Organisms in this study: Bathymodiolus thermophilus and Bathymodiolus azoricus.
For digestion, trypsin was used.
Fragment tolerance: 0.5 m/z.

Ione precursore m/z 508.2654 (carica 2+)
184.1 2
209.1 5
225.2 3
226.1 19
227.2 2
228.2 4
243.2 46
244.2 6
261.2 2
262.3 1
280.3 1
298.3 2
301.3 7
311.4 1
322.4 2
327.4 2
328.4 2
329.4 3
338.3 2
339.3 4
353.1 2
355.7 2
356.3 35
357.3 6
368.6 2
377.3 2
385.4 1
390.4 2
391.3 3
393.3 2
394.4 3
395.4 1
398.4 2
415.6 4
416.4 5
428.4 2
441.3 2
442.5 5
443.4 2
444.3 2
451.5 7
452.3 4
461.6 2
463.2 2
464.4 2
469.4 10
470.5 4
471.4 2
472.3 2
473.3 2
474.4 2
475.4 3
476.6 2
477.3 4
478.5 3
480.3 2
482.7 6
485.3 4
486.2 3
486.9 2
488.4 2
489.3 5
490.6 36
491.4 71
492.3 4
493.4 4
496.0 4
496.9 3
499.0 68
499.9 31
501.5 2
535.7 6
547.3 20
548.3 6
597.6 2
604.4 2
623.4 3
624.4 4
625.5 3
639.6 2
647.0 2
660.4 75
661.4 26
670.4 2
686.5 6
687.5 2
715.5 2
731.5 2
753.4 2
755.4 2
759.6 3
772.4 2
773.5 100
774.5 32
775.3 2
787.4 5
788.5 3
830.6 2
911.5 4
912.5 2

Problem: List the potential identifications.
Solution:
1) NQIIMDGPK, high, 99%

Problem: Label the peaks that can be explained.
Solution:
225.2 → b(2)-18
226.1 → b(2)-17
243.2 → b(2)
301.3 → y(3)
339.3 → b(3)-17
356.3 → b(3)
357.3 → b(3) isotope
398.4 → y(4)-18
416.4 → y(4)
469.4 → b(4)
470.5 → b(4) isotope
499.0 → prec-18^2
547.3 → y(5)
548.3 → y(5) isotope
660.4 → y(6)
661.4 → y(6) isotope
715.5 → b(6)
773.5 → y(7)
774.5 → y(7) isotope

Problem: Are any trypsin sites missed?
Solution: None were missed.

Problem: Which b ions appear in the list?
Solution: b2, b3, b4 and b6.

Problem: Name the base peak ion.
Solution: Assignment for m/z 773.5: y(7), i.e. the last 7 residues (IIMDGPK), charge 1+.

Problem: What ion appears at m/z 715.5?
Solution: The signal at m/z 715.5 is annotated b(6): the first 6 residues (NQIIMD), charge 1+.